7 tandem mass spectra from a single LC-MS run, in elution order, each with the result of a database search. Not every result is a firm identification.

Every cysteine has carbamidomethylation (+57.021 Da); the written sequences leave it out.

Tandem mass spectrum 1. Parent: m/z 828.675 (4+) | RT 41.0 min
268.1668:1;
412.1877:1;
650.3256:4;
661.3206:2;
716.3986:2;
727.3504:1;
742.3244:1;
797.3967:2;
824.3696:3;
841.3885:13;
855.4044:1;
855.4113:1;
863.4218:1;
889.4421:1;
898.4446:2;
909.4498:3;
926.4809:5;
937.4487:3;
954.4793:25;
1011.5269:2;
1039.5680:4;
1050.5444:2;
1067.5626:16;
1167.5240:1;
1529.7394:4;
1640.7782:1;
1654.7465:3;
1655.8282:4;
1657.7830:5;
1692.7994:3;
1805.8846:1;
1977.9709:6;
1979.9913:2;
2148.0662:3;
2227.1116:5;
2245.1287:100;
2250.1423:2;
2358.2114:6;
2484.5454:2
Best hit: VNRQ(deam)NNNLIPGIATLYPHKYDIDANNQSK (confidence 25%); VN(deam)RQNNNLIPGIATLYPHKYDIDANNQSK (confidence 20%); VNRQN(deam)NNLIPGIATLYPHKYDIDANNQSK (confidence 20%); VNRQNN(deam)NLIPGIATLYPHKYDIDANNQSK (confidence 15%)
Positional isomers that this scan does not fully resolve.
Source protein: T9SS C-terminal target domain-containing protein (D1632_04235, A0A3M7LEM2)
Peaks accounted for, assuming the first:
268.1668:1 <internal-IPG>;
412.1877:1 <unassigned>;
650.3256:4 <unassigned>;
661.3206:2 <y6>;
716.3986:2 <unassigned>;
727.3504:1 <b6>;
742.3244:1 <unassigned>;
797.3967:2 <unassigned>;
824.3696:3 <b7-NH3>;
841.3885:13 <b7>;
855.4044:1 <unassigned>;
855.4113:1 <unassigned>;
863.4218:1 <unassigned>;
889.4421:1 <y8>;
898.4446:2 <unassigned>;
909.4498:3 <unassigned>;
926.4809:5 <a8>;
937.4487:3 <b8-NH3>;
954.4793:25 <b8>;
1011.5269:2 <unassigned>;
1039.5680:4 <a9>;
1050.5444:2 <b9-NH3>;
1067.5626:16 <b9>;
1167.5240:1 <y10>;
1529.7394:4 <y13>;
1640.7782:1 <unassigned>;
1654.7465:3 <unassigned>;
1655.8282:4 <unassigned>;
1657.7830:5 <unassigned>;
1692.7994:3 <y14>;
1805.8846:1 <y15>;
1977.9709:6 <y17>;
1979.9913:2 <unassigned>;
2148.0662:3 <y19>;
2227.1116:5 <y20-H2O>;
2245.1287:100 <y20>;
2250.1423:2 <unassigned>;
2358.2114:6 <y21>;
2484.5454:2 <unassigned>

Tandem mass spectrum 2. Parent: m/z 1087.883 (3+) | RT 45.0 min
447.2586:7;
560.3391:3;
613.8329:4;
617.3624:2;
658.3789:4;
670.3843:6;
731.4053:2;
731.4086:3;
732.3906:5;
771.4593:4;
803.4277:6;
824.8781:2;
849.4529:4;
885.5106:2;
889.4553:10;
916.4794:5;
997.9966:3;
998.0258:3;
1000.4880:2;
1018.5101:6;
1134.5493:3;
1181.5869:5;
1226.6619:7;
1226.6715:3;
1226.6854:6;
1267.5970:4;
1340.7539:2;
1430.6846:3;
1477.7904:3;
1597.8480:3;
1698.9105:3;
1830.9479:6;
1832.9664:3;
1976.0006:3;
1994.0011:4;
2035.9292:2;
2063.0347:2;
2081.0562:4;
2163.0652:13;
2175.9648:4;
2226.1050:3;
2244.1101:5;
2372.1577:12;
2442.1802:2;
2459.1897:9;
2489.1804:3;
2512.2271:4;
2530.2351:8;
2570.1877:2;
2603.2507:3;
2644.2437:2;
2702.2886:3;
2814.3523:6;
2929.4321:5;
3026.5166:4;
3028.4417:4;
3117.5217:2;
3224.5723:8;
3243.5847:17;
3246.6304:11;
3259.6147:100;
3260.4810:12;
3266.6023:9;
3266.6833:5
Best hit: KVTSEILNNNLISSTTDYSYQSAN(deam)GLNVSK (confidence 98%)
Source protein: RHS repeat protein (D1632_15390, A0A3M7L862) | Order not shown by the fragments: K1-I6, N9-L11, S13-D17, S29-K30
Peaks accounted for:
447.2586:7 <y4>;
560.3391:3 <y5>;
613.8329:4 <b11++>;
617.3624:2 <y6>;
658.3789:4 <b6>;
670.3843:6 <b12++>;
731.4053:2 <unassigned>;
731.4086:3 <unassigned>;
732.3906:5 <y7>;
771.4593:4 <b7>;
803.4277:6 <y8>;
824.8781:2 <unassigned>;
849.4529:4 <b16-H2O++>;
885.5106:2 <b8>;
889.4553:10 <unassigned>;
916.4794:5 <unassigned>;
997.9966:3 <unassigned>;
998.0258:3 <unassigned>;
1000.4880:2 <y10-H2O>;
1018.5101:6 <y10>;
1134.5493:3 <unassigned>;
1181.5869:5 <y11>;
1226.6619:7 <unassigned>;
1226.6715:3 <b11>;
1226.6854:6 <unassigned>;
1267.5970:4 <unassigned>;
1340.7539:2 <unassigned>;
1430.6846:3 <unassigned>;
1477.7904:3 <unassigned>;
1597.8480:3 <b15-NH3>;
1698.9105:3 <b16-NH3>;
1830.9479:6 <b17>;
1832.9664:3 <unassigned>;
1976.0006:3 <b18-H2O>;
1994.0011:4 <b18>;
2035.9292:2 <y19>;
2063.0347:2 <b19-H2O>;
2081.0562:4 <b19>;
2163.0652:13 <unassigned>;
2175.9648:4 <unassigned>;
2226.1050:3 <b20-H2O>;
2244.1101:5 <b20>;
2372.1577:12 <b21>;
2442.1802:2 <b22-NH3>;
2459.1897:9 <b22>;
2489.1804:3 <unassigned>;
2512.2271:4 <b23-H2O>;
2530.2351:8 <b23>;
2570.1877:2 <unassigned>;
2603.2507:3 <unassigned>;
2644.2437:2 <unassigned>;
2702.2886:3 <b25>;
2814.3523:6 <unassigned>;
2929.4321:5 <b27>;
3026.5166:4 <unassigned>;
3028.4417:4 <b28>;
3117.5217:2 <unassigned>;
3224.5723:8 <unassigned>;
3243.5847:17 <unassigned>;
3246.6304:11 <unassigned>;
3259.6147:100 <unassigned>;
3260.4810:12 <unassigned>;
3266.6023:9 <unassigned>;
3266.6833:5 <unassigned>

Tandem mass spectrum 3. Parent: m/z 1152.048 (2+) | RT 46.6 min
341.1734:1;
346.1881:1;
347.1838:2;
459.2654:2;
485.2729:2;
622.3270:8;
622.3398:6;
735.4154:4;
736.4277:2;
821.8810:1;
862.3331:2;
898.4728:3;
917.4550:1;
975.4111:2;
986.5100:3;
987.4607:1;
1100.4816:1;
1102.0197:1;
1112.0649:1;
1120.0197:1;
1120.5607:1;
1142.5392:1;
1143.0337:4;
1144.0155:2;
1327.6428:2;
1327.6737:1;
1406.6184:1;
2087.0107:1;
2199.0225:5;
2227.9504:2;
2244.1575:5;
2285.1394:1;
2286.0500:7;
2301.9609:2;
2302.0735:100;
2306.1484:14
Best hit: N(deam)TNGQAM(ox)QIDNLSYIYLGNR selected as M+1 (confidence 60%); NTNGQAM(ox)Q(deam)IDNLSYIYLGNR selected as M+1 (confidence 30%)
Source protein: RHS repeat-associated core domain-containing protein (D1632_15395, A0A3M7L9P9)
Peaks accounted for, assuming the first:
341.1734:1 <unassigned>;
346.1881:1 <y3>;
347.1838:2 <unassigned>;
459.2654:2 <y4>;
485.2729:2 <unassigned>;
622.3270:8 <y5>;
622.3398:6 <unassigned>;
735.4154:4 <y6>;
736.4277:2 <unassigned>;
821.8810:1 <unassigned>;
862.3331:2 <b8>;
898.4728:3 <y7>;
917.4550:1 <unassigned>;
975.4111:2 <b9>;
986.5100:3 <unassigned>;
987.4607:1 <unassigned>;
1100.4816:1 <unassigned>;
1102.0197:1 <unassigned>;
1112.0649:1 <unassigned>;
1120.0197:1 <unassigned>;
1120.5607:1 <unassigned>;
1142.5392:1 <prec-H2O++>;
1143.0337:4 <prec-NH3++>;
1144.0155:2 <unassigned>;
1327.6428:2 <unassigned>;
1327.6737:1 <y11>;
1406.6184:1 <unassigned>;
2087.0107:1 <unassigned>;
2199.0225:5 <unassigned>;
2227.9504:2 <unassigned>;
2244.1575:5 <unassigned>;
2285.1394:1 <unassigned>;
2286.0500:7 <unassigned>;
2301.9609:2 <unassigned>;
2302.0735:100 <prec>;
2306.1484:14 <unassigned>

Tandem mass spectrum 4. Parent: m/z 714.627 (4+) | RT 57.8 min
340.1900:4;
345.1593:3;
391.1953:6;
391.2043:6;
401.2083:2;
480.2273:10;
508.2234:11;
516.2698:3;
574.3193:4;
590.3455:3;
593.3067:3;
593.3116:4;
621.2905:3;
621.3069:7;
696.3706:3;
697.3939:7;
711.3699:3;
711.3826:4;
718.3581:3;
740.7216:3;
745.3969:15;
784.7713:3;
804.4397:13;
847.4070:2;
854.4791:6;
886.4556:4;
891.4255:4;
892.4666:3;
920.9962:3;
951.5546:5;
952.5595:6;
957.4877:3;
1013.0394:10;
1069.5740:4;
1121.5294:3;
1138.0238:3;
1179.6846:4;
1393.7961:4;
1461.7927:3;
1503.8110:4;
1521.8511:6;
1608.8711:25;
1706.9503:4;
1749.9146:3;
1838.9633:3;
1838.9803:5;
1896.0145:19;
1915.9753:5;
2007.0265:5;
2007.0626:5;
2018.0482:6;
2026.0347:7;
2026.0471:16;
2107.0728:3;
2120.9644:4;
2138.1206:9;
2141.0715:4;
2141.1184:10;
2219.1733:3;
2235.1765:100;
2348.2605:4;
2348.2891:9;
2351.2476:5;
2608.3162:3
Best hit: MVNYIPIEGMVSQN(deam)VLNKIHNIQ(deam)AK (confidence 50%); MVNYIPIEGMVSQN(deam)VLNKIHN(deam)IQAK (confidence 45%)
Positional isomers that this scan does not fully resolve.
Source protein: Uncharacterized protein (D1631_02835, A0A3M7TBQ4)
Peaks accounted for, assuming the first:
340.1900:4 <unassigned>;
345.1593:3 <b3>;
391.1953:6 <internal-NYI>;
391.2043:6 <unassigned>;
401.2083:2 <unassigned>;
480.2273:10 <a4>;
508.2234:11 <b4>;
516.2698:3 <unassigned>;
574.3193:4 <y5>;
590.3455:3 <y10++>;
593.3067:3 <unassigned>;
593.3116:4 <a5>;
621.2905:3 <unassigned>;
621.3069:7 <b5>;
696.3706:3 <unassigned>;
697.3939:7 <y12++>;
711.3699:3 <unassigned>;
711.3826:4 <y6>;
718.3581:3 <b6>;
740.7216:3 <unassigned>;
745.3969:15 <unassigned>;
784.7713:3 <unassigned>;
804.4397:13 <unassigned>;
847.4070:2 <unassigned>;
854.4791:6 <y15++>;
886.4556:4 <unassigned>;
891.4255:4 <unassigned>;
892.4666:3 <unassigned>;
920.9962:3 <unassigned>;
951.5546:5 <unassigned>;
952.5595:6 <y8>;
957.4877:3 <unassigned>;
1013.0394:10 <y18++>;
1069.5740:4 <y19++>;
1121.5294:3 <unassigned>;
1138.0238:3 <unassigned>;
1179.6846:4 <y10>;
1393.7961:4 <y12>;
1461.7927:3 <unassigned>;
1503.8110:4 <unassigned>;
1521.8511:6 <y13>;
1608.8711:25 <y14>;
1706.9503:4 <unassigned>;
1749.9146:3 <unassigned>;
1838.9633:3 <unassigned>;
1838.9803:5 <y16>;
1896.0145:19 <y17>;
1915.9753:5 <unassigned>;
2007.0265:5 <y18-H2O>;
2007.0626:5 <unassigned>;
2018.0482:6 <unassigned>;
2026.0347:7 <unassigned>;
2026.0471:16 <unassigned>;
2107.0728:3 <unassigned>;
2120.9644:4 <unassigned>;
2138.1206:9 <y19>;
2141.0715:4 <unassigned>;
2141.1184:10 <unassigned>;
2219.1733:3 <unassigned>;
2235.1765:100 <y20>;
2348.2605:4 <y21>;
2348.2891:9 <unassigned>;
2351.2476:5 <unassigned>;
2608.3162:3 <y23-NH3>

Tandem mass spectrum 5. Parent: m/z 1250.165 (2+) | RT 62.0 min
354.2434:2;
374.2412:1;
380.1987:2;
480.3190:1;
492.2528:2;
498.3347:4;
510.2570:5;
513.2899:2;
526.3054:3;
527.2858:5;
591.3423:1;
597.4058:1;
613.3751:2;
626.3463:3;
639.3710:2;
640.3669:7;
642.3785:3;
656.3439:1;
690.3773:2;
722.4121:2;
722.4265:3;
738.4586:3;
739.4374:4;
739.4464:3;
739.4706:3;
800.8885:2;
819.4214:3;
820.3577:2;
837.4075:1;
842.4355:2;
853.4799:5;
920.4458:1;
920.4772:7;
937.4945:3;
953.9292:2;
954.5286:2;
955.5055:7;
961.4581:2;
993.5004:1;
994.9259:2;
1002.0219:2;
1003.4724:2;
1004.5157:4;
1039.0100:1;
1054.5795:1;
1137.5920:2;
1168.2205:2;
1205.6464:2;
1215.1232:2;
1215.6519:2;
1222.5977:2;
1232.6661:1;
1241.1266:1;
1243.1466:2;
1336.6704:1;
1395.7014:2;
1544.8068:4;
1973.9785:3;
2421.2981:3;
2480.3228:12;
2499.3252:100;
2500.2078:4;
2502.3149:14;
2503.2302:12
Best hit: LIN(deam)ANIVDTPLETAITQ(deam)TVNGTAK (confidence 35%); LINAN(deam)IVDTPLETAITQ(deam)TVNGTAK (confidence 35%); LIN(deam)ANIVDTPLETAITQTVN(deam)GTAK (confidence 5%); LINAN(deam)IVDTPLETAITQTVN(deam)GTAK (confidence 5%)
Positional isomers that this scan does not fully resolve.
Source protein: RHS repeat protein (D1632_15390, A0A3M7L862)
Peaks accounted for, assuming the first:
354.2434:2 <unassigned>;
374.2412:1 <unassigned>;
380.1987:2 <unassigned>;
480.3190:1 <unassigned>;
492.2528:2 <unassigned>;
498.3347:4 <unassigned>;
510.2570:5 <b5-NH3>;
513.2899:2 <unassigned>;
526.3054:3 <unassigned>;
527.2858:5 <b5>;
591.3423:1 <unassigned>;
597.4058:1 <unassigned>;
613.3751:2 <unassigned>;
626.3463:3 <unassigned>;
639.3710:2 <unassigned>;
640.3669:7 <b6>;
642.3785:3 <unassigned>;
656.3439:1 <unassigned>;
690.3773:2 <y7>;
722.4121:2 <b7-NH3>;
722.4265:3 <unassigned>;
738.4586:3 <unassigned>;
739.4374:4 <b7>;
739.4464:3 <unassigned>;
739.4706:3 <unassigned>;
800.8885:2 <unassigned>;
819.4214:3 <y8>;
820.3577:2 <unassigned>;
837.4075:1 <unassigned>;
842.4355:2 <unassigned>;
853.4799:5 <unassigned>;
920.4458:1 <unassigned>;
920.4772:7 <y9>;
937.4945:3 <b9-H2O>;
953.9292:2 <unassigned>;
954.5286:2 <unassigned>;
955.5055:7 <b9>;
961.4581:2 <unassigned>;
993.5004:1 <unassigned>;
994.9259:2 <unassigned>;
1002.0219:2 <unassigned>;
1003.4724:2 <unassigned>;
1004.5157:4 <unassigned>;
1039.0100:1 <unassigned>;
1054.5795:1 <unassigned>;
1137.5920:2 <unassigned>;
1168.2205:2 <unassigned>;
1205.6464:2 <y12>;
1215.1232:2 <unassigned>;
1215.6519:2 <unassigned>;
1222.5977:2 <unassigned>;
1232.6661:1 <unassigned>;
1241.1266:1 <unassigned>;
1243.1466:2 <unassigned>;
1336.6704:1 <unassigned>;
1395.7014:2 <unassigned>;
1544.8068:4 <y15>;
1973.9785:3 <unassigned>;
2421.2981:3 <unassigned>;
2480.3228:12 <unassigned>;
2499.3252:100 <prec>;
2500.2078:4 <unassigned>;
2502.3149:14 <unassigned>;
2503.2302:12 <unassigned>

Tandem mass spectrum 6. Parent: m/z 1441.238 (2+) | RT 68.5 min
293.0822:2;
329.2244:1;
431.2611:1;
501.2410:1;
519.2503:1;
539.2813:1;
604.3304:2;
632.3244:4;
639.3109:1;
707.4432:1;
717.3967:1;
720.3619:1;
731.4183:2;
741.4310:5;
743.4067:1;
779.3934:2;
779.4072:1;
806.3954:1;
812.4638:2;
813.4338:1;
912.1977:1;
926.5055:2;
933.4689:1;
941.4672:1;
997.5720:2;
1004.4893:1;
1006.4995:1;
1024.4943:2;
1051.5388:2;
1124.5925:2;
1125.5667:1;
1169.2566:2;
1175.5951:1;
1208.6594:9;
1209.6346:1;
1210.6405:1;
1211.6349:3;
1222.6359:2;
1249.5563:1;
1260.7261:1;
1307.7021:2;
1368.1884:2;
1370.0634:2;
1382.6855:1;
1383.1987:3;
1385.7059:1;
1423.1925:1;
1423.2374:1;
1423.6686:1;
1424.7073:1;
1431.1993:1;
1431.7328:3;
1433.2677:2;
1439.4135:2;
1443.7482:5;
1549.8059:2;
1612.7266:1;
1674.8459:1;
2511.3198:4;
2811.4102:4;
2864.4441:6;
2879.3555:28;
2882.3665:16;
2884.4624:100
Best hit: LEEFIFSGTISGIYDPN(deam)GKAPVNINGK (confidence 30%); LEEFIFSGTISGIYDPNGKAPVNINGK selected as M+1 (confidence 15%)
Deamidation and a 13C precursor both add about 1 Da.
Peaks accounted for, assuming the first:
293.0822:2 <unassigned>;
329.2244:1 <unassigned>;
431.2611:1 <y4>;
501.2410:1 <b4-H2O>;
519.2503:1 <b4>;
539.2813:1 <unassigned>;
604.3304:2 <a5>;
632.3244:4 <b5>;
639.3109:1 <unassigned>;
707.4432:1 <unassigned>;
717.3967:1 <unassigned>;
720.3619:1 <unassigned>;
731.4183:2 <unassigned>;
741.4310:5 <y7>;
743.4067:1 <unassigned>;
779.3934:2 <b6>;
779.4072:1 <unassigned>;
806.3954:1 <unassigned>;
812.4638:2 <y8>;
813.4338:1 <unassigned>;
912.1977:1 <unassigned>;
926.5055:2 <unassigned>;
933.4689:1 <unassigned>;
941.4672:1 <unassigned>;
997.5720:2 <y10>;
1004.4893:1 <unassigned>;
1006.4995:1 <b9-H2O>;
1024.4943:2 <b9>;
1051.5388:2 <unassigned>;
1124.5925:2 <unassigned>;
1125.5667:1 <y22++>;
1169.2566:2 <unassigned>;
1175.5951:1 <unassigned>;
1208.6594:9 <unassigned>;
1209.6346:1 <y12>;
1210.6405:1 <y12 iso1>;
1211.6349:3 <unassigned>;
1222.6359:2 <unassigned>;
1249.5563:1 <unassigned>;
1260.7261:1 <unassigned>;
1307.7021:2 <unassigned>;
1368.1884:2 <b26++>;
1370.0634:2 <unassigned>;
1382.6855:1 <unassigned>;
1383.1987:3 <unassigned>;
1385.7059:1 <unassigned>;
1423.1925:1 <unassigned>;
1423.2374:1 <unassigned>;
1423.6686:1 <unassigned>;
1424.7073:1 <unassigned>;
1431.1993:1 <unassigned>;
1431.7328:3 <unassigned>;
1433.2677:2 <unassigned>;
1439.4135:2 <unassigned>;
1443.7482:5 <unassigned>;
1549.8059:2 <unassigned>;
1612.7266:1 <unassigned>;
1674.8459:1 <unassigned>;
2511.3198:4 <unassigned>;
2811.4102:4 <unassigned>;
2864.4441:6 <unassigned>;
2879.3555:28 <unassigned>;
2882.3665:16 <unassigned>;
2884.4624:100 <unassigned>

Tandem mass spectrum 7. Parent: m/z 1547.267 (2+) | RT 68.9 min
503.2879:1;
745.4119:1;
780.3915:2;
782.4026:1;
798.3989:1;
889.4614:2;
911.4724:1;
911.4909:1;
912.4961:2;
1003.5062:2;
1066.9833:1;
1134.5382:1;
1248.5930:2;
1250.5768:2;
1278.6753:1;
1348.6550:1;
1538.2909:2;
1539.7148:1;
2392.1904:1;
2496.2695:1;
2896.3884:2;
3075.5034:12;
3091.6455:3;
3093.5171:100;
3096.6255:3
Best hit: SVTFYSILGTQVANYTVNMNSGEINIEK selected as M+1 (confidence 70%); SVTFYSILGTQVAN(deam)YTVNMNSGEINIEK (confidence 10%)
Peaks accounted for, assuming the first:
503.2879:1 <y4>;
745.4119:1 <y6>;
780.3915:2 <b7-H2O>;
782.4026:1 <unassigned>;
798.3989:1 <b7>;
889.4614:2 <y8>;
911.4724:1 <unassigned>;
911.4909:1 <b8>;
912.4961:2 <b8 iso1>;
1003.5062:2 <y9>;
1066.9833:1 <unassigned>;
1134.5382:1 <y10>;
1248.5930:2 <y11>;
1250.5768:2 <unassigned>;
1278.6753:1 <b12-H2O>;
1348.6550:1 <unassigned>;
1538.2909:2 <unassigned>;
1539.7148:1 <unassigned>;
2392.1904:1 <unassigned>;
2496.2695:1 <unassigned>;
2896.3884:2 <unassigned>;
3075.5034:12 <unassigned>;
3091.6455:3 <unassigned>;
3093.5171:100 <unassigned>;
3096.6255:3 <unassigned>

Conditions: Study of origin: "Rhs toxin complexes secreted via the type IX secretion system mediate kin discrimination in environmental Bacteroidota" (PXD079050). The sample comes from Chryseobacterium nematophagum. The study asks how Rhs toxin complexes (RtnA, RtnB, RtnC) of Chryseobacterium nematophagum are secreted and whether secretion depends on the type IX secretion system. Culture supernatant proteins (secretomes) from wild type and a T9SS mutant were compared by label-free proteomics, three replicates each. The sample: material: culture supernatant (secreted proteins); genotype: wild type; time: overnight culture; extract: TCA precipitation. Proteolytic enzyme: trypsin. Acquisition was done on timsTOF HT.